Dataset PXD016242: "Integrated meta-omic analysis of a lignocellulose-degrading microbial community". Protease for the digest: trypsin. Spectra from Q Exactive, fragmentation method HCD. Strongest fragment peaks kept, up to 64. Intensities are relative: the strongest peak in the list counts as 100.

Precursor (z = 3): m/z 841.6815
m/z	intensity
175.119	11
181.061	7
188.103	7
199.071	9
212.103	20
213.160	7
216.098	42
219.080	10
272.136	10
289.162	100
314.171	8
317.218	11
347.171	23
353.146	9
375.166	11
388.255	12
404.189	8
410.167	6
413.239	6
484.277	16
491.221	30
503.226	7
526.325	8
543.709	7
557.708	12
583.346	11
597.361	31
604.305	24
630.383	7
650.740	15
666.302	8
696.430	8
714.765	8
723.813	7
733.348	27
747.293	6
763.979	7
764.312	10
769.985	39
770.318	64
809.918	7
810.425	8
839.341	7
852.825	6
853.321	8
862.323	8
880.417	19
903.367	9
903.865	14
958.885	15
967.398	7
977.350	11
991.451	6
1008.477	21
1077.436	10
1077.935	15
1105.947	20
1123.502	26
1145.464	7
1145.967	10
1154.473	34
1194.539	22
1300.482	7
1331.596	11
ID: TNPGGYQEDDDHADQFEISDNR
Confidence: almost certain, 99%
Share of listed intensity explained: 70%; Source protein: Biotin and thiamin synthesis associated (Cthe_0654, A3DD60); Residues: 332-353; Taxon: Acetivibrio thermocellus
Fragment assignments:
289.162 → y2
770.318 → y20^3+ M+1
216.098 → b2
769.985 → y20^3+
1154.473 → y20^2+
491.221 → y4
733.348 → y6
1123.502 → y9
604.305 → y5
1194.539 → y10
1008.477 → y8
1105.947 → y19^2+
212.103 → int. NP
880.417 → y7
1077.935 → y18^2+ M+1
958.885 → y16-NH3^2+
903.865 → y15^2+ M+1
175.119 → y1
375.166 → int. PGGY
1331.596 → y11
1145.967 → y20-NH3^2+
272.136 → y2-NH3
1077.436 → y18^2+
353.146 → b4-NH3
903.367 → y15^2+
199.071 → b2-NH3
666.302 → y11^2+
404.189 → y3
723.813 → y12^2+
967.398 → y16^2+
503.226 → int. PGGYQ
188.103 → a2
1145.464 → y20-H2O^2+
991.451 → y8-NH3
410.167 → b5-NH3